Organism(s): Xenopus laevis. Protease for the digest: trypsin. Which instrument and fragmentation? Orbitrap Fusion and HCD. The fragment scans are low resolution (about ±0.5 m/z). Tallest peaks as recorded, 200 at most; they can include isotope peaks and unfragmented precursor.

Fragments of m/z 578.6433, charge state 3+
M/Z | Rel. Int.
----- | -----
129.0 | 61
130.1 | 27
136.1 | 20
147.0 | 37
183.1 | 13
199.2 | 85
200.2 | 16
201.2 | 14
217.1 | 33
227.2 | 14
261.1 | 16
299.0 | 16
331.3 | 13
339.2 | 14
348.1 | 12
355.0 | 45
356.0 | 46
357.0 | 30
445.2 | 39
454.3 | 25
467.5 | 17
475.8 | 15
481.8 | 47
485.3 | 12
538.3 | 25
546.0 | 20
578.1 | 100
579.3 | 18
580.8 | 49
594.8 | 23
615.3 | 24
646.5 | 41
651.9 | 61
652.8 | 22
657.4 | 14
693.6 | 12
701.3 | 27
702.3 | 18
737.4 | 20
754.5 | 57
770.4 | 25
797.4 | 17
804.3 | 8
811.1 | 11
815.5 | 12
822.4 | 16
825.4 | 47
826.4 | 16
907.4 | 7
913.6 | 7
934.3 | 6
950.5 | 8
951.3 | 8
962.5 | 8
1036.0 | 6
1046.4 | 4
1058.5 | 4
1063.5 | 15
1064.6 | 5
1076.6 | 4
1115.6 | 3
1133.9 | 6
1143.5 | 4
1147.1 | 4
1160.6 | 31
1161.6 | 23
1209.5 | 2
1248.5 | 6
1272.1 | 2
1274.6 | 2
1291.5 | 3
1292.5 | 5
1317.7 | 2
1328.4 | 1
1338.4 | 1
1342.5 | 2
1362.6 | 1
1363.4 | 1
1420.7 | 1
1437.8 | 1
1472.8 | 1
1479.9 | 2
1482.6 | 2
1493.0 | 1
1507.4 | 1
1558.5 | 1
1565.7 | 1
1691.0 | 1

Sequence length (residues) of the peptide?
Peptide length = 15 residues.

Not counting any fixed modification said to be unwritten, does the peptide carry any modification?
No, none to report.

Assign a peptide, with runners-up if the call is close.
{"IISEMPIKEFTPSNK": "99%"}

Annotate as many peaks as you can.
- 129.0: y1-H2O
- 147.0: y1
- 199.2: a2
- 227.2: b2
- 261.1: y2
- 348.1: y3
- 445.2: y4
- 475.8: y8²⁺
- 546.0: y5
- 580.8: y10²⁺
- 594.8: b10²⁺
- 646.5: y11²⁺
- 693.6: b12²⁺ or y6
- 737.4: b13²⁺
- 754.5: y13²⁺
- 804.3: y7-H2O
- 811.1: y14²⁺
- 822.4: y7
- 950.5: y8
- 1046.4: y9-NH3
- 1063.5: y9
- 1064.6: y9 isotope
- 1143.5: y10-NH3
- 1160.6: y10
- 1161.6: y10 isotope
- 1274.6: y11-NH3
- 1291.5: y11
- 1420.7: y12

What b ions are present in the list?
b2, b10 and b13.

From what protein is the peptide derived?
Ubiquitin-like modifier-activating enzyme 6 (uba6.L, A0A8J1MZ58), residues 763 to 777; number of other genes with the same peptide: 1.